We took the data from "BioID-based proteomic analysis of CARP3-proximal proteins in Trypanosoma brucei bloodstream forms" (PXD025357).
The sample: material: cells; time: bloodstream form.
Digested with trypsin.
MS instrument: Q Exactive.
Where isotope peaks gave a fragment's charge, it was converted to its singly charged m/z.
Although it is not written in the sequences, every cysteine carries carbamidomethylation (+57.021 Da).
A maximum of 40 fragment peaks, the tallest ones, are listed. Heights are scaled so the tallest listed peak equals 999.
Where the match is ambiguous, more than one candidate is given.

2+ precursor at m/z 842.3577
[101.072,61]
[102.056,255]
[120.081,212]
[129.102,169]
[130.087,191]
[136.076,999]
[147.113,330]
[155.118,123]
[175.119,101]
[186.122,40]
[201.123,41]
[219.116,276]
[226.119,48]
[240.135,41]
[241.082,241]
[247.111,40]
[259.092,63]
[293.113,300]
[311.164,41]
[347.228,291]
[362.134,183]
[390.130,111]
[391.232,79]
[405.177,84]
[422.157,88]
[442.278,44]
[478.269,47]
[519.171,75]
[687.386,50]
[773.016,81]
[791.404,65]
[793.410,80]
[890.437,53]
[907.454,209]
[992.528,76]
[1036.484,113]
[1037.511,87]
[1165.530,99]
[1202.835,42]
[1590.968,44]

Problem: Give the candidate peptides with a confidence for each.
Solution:
1. (pyro)-QDYEEENSDLMSLK (confidence 99%)

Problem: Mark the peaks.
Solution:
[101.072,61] imm. Q
[102.056,255] imm. E
[120.081,212] n/a
[129.102,169] y(1)-H2O
[130.087,191] y(1)-NH3
[136.076,999] imm. Y
[147.113,330] y(1)
[155.118,123] n/a
[175.119,101] n/a
[186.122,40] n/a
[201.123,41] internal-SL
[219.116,276] n/a
[226.119,48] n/a
[240.135,41] n/a
[241.082,241] internal-EE-H2O
[247.111,40] n/a
[259.092,63] internal-EE
[293.113,300] internal-YE
[311.164,41] n/a
[347.228,291] y(3)
[362.134,183] a(3)
[390.130,111] b(3)
[391.232,79] n/a
[405.177,84] n/a
[422.157,88] internal-YEE
[442.278,44] n/a
[478.269,47] y(4)
[519.171,75] b(4)
[687.386,50] n/a
[773.016,81] n/a
[791.404,65] n/a
[793.410,80] y(7)
[890.437,53] n/a
[907.454,209] y(8)
[992.528,76] n/a
[1036.484,113] n/a
[1037.511,87] n/a
[1165.530,99] y(10)
[1202.835,42] n/a
[1590.968,44] n/a

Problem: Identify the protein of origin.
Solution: Uncharacterized protein (Tb07.22O10.860, Q57XK9), residues 505 to 518.

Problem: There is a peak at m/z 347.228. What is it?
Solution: Identity of m/z 347.228: y(3) - the last 3 residues (SLK), charge 1+.

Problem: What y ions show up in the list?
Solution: y1, y3, y4, y7, y8 and y10.

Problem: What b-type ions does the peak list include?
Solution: b3 and b4.